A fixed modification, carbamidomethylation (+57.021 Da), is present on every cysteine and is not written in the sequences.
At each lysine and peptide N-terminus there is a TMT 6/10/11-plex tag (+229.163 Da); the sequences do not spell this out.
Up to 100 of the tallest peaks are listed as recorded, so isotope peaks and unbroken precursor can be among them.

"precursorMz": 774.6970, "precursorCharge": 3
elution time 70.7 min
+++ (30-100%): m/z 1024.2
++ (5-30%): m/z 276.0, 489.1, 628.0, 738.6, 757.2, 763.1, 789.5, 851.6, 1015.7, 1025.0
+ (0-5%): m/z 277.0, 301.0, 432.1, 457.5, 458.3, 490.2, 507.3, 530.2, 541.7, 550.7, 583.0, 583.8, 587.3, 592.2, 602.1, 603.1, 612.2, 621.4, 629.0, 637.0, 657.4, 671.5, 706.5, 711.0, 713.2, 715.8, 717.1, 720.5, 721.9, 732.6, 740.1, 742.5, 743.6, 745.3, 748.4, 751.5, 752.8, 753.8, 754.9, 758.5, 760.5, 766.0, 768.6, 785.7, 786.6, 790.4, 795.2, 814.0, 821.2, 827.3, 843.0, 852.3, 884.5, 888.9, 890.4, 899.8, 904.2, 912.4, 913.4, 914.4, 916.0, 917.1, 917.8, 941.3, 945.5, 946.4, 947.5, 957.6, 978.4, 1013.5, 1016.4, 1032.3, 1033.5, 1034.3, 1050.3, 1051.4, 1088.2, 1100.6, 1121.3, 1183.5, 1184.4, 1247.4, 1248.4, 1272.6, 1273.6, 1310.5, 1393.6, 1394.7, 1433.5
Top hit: AAEGVQEVSTACTWNGRPC
Estimated confidence: firm, 99%
Modifications: only the fixed ones; Calculated mass: 2321.0732 Da; Mass error: -1.7 ppm; Matched intensity: 47%; Cleavages seen: 5 of 18; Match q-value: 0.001; Source protein: Alpha-1-syntrophin (SNTA1, Q13424); Observed mass: 2321.069 Da; Peptide ends: one end was not made by the enzyme; Order not shown by the fragments: A1-V8, S9-A11, C12-N15, P18-C19
Peak identities: y2 (276.0) | y3 (432.1) | y4 (489.1) | y4 iso1 (490.2) | b8++ (507.3) | b11-H2O++ (628.0) | b11++ (637.0) | b16++ (946.4) | b17++ (1024.2) | y8 (1050.3) | y8 iso1 (1051.4)

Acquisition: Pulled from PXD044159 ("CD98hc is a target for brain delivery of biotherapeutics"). The specimen is from Homo sapiens. Digestion of the proteins employed trypsin. Instrument: Orbitrap Fusion; fragmentation: CID. Fragment masses are of low resolution, good to about 0.5 m/z.